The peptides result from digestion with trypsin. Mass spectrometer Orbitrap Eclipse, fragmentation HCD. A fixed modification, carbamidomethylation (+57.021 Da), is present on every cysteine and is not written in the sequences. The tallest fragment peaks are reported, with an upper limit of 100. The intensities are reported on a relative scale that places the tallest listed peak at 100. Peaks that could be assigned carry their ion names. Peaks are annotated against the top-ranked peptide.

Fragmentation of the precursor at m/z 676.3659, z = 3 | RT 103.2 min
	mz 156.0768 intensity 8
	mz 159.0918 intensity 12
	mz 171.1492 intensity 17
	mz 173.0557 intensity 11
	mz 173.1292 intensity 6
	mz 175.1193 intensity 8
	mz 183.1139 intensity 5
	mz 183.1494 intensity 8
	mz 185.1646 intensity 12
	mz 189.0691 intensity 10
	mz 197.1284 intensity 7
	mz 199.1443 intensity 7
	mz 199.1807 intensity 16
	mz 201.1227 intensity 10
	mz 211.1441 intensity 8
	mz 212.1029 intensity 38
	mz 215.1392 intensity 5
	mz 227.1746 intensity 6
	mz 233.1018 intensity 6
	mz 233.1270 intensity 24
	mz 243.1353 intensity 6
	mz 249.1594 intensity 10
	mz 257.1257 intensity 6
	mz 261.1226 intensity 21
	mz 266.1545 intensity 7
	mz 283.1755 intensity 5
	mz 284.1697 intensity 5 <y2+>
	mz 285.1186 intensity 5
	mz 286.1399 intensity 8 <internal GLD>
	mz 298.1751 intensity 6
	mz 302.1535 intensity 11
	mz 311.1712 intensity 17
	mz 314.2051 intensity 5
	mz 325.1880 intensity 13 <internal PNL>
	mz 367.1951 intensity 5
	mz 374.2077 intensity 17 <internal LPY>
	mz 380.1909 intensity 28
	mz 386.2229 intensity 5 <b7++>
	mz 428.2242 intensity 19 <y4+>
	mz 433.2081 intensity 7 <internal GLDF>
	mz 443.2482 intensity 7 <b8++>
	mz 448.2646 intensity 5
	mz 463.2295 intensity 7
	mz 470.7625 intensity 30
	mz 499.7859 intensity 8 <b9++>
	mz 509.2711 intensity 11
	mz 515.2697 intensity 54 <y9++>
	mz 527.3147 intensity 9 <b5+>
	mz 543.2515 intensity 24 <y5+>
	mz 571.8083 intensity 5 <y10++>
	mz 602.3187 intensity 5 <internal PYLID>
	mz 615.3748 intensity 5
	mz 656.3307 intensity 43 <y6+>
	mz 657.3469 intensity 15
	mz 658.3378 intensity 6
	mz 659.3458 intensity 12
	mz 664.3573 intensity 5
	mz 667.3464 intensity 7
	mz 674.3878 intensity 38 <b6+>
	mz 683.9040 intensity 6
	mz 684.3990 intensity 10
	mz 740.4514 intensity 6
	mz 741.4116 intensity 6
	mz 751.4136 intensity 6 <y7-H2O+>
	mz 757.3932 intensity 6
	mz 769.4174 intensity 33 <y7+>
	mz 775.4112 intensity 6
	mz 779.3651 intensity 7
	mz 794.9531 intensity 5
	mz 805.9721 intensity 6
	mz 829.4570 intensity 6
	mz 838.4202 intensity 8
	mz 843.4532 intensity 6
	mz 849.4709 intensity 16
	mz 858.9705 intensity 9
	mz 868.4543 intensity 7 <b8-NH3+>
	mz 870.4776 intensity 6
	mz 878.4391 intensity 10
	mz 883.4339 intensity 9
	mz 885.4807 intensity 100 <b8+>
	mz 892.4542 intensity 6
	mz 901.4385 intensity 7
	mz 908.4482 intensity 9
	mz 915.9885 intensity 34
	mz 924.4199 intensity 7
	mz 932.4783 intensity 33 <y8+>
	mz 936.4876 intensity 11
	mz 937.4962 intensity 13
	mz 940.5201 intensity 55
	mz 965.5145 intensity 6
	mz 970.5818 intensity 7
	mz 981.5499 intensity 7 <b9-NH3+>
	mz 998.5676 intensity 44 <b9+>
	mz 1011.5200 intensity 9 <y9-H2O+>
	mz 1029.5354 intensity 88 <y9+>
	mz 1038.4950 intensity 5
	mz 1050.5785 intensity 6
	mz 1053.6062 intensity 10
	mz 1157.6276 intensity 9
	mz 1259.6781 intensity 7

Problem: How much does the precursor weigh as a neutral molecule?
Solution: The value is 2026.076 Da, the product of (m/z − 1.00728) and 3.

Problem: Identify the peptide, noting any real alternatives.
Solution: {"KLGLDFPNLPYLIDGSHK": 0.99}